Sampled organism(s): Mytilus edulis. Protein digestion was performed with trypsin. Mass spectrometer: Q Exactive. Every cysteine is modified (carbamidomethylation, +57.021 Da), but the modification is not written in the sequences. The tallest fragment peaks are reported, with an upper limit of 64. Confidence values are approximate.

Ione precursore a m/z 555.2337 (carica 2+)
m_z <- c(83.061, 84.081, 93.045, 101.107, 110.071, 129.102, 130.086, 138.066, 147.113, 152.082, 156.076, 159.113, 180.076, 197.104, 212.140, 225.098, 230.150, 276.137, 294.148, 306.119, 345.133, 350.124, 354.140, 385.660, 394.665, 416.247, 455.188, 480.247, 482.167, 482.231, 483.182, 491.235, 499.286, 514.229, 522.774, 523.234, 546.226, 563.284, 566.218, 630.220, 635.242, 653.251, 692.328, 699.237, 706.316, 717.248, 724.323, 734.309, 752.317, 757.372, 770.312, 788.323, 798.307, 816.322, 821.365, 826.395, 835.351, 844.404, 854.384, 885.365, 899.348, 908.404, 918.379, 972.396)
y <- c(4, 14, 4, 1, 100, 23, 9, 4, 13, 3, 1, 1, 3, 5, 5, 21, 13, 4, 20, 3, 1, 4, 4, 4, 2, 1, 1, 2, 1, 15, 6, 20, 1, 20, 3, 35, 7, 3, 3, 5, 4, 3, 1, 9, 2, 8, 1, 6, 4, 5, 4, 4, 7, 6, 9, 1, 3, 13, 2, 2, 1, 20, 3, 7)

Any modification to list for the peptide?
Yes, modified as follows: oxidation on M5 and oxidation on M8.

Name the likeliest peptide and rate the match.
{"HSEEM(ox)SVM(ox)K": "99%"}

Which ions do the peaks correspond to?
{"imm. K-NH3": 84.081, "imm. K": 101.107, "imm. H": 110.071, "y1-H2O": 129.102, "y1-NH3": 130.086, "y1": 147.113, "a2": 197.104, "b2": 225.098, "y2-CH4SO": 230.150, "y2-H2O": 276.137, "y2": 294.148, "b6-H2O²⁺": 350.124, "b3": 354.140, "y4-CH4SO": 416.247, "a4": 455.188, "y4": 480.247, "b4": 483.182, "precursor-CH4SO²⁺": 523.234, "precursor-H2O²⁺": 546.226, "y5-CH4SO": 563.284, "b5-CH4SO": 566.218, "b5": 630.220, "b6-CH4SO": 653.251, "y6-CH4SO": 692.328, "b6-H2O": 699.237, "b6": 717.248, "b7-CH4SO": 752.317, "a7": 788.323, "b7-H2O": 798.307, "b7": 816.322, "y7-CH4SO": 821.365, "y7": 885.365, "y8-CH4SO": 908.404, "y8": 972.396}

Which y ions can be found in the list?
y1, y2, y4, y7 and y8.